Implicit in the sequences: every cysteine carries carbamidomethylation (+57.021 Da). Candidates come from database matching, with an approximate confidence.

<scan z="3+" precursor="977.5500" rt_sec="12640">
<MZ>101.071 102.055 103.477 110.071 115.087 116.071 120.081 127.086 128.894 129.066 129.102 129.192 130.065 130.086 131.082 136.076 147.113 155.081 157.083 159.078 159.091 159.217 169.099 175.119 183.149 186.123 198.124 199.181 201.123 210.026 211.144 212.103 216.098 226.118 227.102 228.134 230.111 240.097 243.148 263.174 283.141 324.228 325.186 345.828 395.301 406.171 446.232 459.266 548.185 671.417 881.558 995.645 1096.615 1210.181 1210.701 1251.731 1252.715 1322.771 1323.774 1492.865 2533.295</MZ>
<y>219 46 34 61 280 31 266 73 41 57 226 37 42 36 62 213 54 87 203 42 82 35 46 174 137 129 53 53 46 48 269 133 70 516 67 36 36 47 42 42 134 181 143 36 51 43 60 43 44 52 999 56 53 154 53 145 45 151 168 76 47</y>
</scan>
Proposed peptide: ASAGPQPLLVQSCKAVAEQIPLLVQGVR selected as M+1 (80%) or ASAGPQPLLVQ[Deamidated]SCKAVAEQIPLLVQGVR (10%)
Protein: Talin-1 (TLN1, Q9Y490)
Location: 944-971
Assignments (top candidate):
y(1)+	175.119
y(4)+	459.266
y(6)+	671.417
y(8)+	881.558
y(11)+	1251.731
y(12)+	1322.771
y(14)+	1492.865
b(2)+	159.078
b(3)+	230.111
b(3)-H2O+	212.103
a(2)+	131.082
internal-SAG	216.098
internal-AGP	226.118
internal-GPQ	283.141
internal-PLL	324.228
imm(Q)	101.071
imm(E)	102.055
y(12)+ isotope	1323.774

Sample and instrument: Organism: Homo sapiens. The sample: material: peripheral blood mononuclear cells; treatment: inflammatory stimulation; extract: cytoplasmic protein fraction; method: Q Exactive, shotgun LC-MS/MS. The proteins underwent trypsin digestion. The spectra were recorded with HCD fragmentation.